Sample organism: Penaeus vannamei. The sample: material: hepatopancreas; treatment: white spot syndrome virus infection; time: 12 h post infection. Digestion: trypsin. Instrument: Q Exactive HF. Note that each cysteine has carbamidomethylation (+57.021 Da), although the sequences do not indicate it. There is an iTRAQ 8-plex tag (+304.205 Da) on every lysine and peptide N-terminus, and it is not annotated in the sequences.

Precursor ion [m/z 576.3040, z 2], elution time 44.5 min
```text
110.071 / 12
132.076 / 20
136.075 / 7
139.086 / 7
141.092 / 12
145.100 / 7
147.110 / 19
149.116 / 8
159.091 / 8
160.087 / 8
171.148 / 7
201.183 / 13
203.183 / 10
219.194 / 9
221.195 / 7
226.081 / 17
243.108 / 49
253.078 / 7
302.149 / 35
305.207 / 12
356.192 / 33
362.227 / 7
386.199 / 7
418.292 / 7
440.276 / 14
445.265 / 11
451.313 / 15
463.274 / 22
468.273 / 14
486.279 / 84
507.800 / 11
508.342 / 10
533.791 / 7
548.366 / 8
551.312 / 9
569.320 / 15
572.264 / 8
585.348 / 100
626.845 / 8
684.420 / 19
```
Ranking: no reliable match